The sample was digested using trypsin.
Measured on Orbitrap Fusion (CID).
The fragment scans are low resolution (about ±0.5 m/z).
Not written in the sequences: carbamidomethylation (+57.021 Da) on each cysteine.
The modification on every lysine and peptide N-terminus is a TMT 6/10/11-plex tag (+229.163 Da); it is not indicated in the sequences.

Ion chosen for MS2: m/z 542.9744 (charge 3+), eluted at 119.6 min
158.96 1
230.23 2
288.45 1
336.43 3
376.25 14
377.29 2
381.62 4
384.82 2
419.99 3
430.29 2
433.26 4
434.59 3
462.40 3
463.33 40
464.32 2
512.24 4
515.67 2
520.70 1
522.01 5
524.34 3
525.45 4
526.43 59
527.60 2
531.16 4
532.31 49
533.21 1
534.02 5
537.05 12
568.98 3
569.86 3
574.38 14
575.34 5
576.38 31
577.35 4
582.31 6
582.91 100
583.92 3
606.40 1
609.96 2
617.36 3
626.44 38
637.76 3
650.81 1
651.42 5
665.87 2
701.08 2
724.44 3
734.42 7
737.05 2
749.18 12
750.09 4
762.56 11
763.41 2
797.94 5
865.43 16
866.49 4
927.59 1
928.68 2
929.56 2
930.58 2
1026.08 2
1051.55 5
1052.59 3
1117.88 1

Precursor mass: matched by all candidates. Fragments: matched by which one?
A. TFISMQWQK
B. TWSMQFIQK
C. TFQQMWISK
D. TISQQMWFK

The answer is C. b and y ions matched to peaks: 2 for A, 3 for B, 11 for C and 2 for D.

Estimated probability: 99%
Assignments: 582.91 [b7(2+)], 526.43 [b6(2+)], 463.33 [y2], 626.44 [b8(2+)], 576.38 [y3], 865.43 [b5], 376.25 [y1], 537.05 [p-H2O(3+)], 762.56 [y4], 734.42 [b4], 1051.55 [b6], 433.26 [b5(2+)], 866.49 [b5 iso1], 577.35 [y3 iso1], 617.36 [b8-H2O(2+)], 1052.59 [b6 iso1], 464.32 [y2 iso1], 377.29 [y1 iso1], 763.41 [y4 iso1], 606.40 [b3]